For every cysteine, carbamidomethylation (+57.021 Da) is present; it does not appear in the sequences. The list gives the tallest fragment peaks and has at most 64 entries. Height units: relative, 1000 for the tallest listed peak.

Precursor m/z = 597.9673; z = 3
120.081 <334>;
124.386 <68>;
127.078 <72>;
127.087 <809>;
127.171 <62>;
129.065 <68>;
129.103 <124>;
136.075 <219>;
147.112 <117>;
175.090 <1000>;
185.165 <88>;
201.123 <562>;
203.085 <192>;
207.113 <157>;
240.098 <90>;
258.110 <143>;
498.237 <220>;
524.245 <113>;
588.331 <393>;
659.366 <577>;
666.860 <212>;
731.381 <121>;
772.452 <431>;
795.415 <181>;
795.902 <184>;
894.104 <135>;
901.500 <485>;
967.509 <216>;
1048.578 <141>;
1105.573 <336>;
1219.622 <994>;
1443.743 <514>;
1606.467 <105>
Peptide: AMEQLNGFELAGRPMK
Match confidence: 98%
Other possibilities: n/a
Elemental formula: C77H126N22O23S2 | Precursor mass error: -0.4 ppm | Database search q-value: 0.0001 | Measured neutral mass: 1790.880 Da
Annotation: immonium F = 120.081; int. AG = 129.065; y1-H2O = 129.103; y1 = 147.112; a2 = 175.090; b2 = 203.085; int. EQ-H2O = 240.098; int. EQ = 258.110; y5 = 588.331; y6 = 659.366; y12++ = 666.860; y7 = 772.452; y14++ = 795.415; y8 = 901.500; y9 = 1048.578; y10 = 1105.573; y11 = 1219.622; y13-NH3 = 1443.743

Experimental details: Species in the dataset: Spodoptera frugiperda and Trichoplusia ni. The sample: strain: High Five; material: cells; extract: tryptic peptides, high pH reversed-phase prefractionated; method: MaxQuant Andromeda peak list, HCD FTMS. The digest was prepared with trypsin. Peaks come from MaxQuant's processed lists, in which most multiply charged fragments are given as 1+.